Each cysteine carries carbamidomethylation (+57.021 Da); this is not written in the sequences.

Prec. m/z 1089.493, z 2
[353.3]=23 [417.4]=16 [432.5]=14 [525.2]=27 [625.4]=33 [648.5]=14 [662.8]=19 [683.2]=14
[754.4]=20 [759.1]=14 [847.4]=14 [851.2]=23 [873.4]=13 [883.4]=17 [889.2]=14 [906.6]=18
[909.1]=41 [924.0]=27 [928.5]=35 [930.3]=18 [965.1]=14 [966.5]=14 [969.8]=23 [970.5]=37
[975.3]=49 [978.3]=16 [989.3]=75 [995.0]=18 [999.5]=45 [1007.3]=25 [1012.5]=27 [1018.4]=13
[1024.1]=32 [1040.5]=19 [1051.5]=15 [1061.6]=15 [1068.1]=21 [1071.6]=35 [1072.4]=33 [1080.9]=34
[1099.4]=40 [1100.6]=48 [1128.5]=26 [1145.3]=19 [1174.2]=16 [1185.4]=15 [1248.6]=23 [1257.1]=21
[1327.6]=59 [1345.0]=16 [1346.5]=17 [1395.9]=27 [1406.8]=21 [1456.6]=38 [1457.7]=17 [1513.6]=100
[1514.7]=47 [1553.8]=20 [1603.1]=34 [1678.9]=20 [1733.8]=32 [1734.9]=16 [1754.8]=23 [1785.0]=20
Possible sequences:
1. MTVIGYGEDISEEETETFK [near certain]
PTMs: none; Calculated mass: 2176.9722 Da; Backbone bonds with an ion: 12 of 18; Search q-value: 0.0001; Order taken from the database: T2-V3, G5-Y6, T15-K19
Fragment ions: 625.4 is y5 | 754.4 is y6 | 851.2 is b8 | 883.4 is y7 | 924.0 is y16^2+ | 966.5 is b9 | 1012.5 is y8 | 1024.1 is y18^2+ | 1051.5 is a10 | 1061.6 is b10-18 | 1080.9 is p-18^2+ | 1099.4 is y9 | 1327.6 is y11 | 1456.6 is y12 | 1457.7 is y12 M+1 | 1513.6 is y13 | 1514.7 is y13 M+1 | 1553.8 is b14 | 1733.8 is y15 | 1734.9 is y15 M+1

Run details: The sample originates from Eubacterium limosum. Sample details: strain: ATCC 8486; genome: CP019962.1; material: cells; treatment: gamma-butyrobetaine as growth substrate; dose: 50 mM; medium: defined anaerobic low salt medium. Proteins were digested with trypsin. MS instrument: Orbitrap Fusion. Fragment tolerance: 0.5 m/z.